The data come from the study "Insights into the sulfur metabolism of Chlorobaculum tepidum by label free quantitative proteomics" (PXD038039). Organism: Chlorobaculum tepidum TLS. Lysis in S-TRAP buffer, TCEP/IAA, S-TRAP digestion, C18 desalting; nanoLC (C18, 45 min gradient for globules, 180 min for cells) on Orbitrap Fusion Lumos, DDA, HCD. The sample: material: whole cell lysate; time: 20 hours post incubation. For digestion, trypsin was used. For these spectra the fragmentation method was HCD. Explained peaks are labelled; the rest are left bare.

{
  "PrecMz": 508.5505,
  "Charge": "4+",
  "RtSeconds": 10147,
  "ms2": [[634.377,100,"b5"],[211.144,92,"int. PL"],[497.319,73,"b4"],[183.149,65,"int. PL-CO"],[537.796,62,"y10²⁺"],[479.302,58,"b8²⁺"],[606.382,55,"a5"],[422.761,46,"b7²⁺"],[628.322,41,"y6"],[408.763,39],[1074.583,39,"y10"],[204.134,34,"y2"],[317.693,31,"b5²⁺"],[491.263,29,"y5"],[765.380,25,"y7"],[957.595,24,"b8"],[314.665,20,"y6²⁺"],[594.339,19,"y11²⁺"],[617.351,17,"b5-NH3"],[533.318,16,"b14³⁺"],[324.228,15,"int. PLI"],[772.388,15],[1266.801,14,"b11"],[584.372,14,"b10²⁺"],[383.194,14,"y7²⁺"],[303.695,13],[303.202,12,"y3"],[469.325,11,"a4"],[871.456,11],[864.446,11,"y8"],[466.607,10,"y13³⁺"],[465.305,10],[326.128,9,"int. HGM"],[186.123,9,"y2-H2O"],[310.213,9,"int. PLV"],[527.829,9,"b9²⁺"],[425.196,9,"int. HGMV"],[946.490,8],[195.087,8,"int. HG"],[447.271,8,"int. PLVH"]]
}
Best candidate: RILNHPLIPLVHHGMVGK (prob. 0.99)
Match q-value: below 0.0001
Protein: Bacteriochlorophyll a protein (fmoA, Q46393)
Location: 286-303
Taxon: Chlorobaculum tepidum
Precursor neutral mass: 2030.173 Da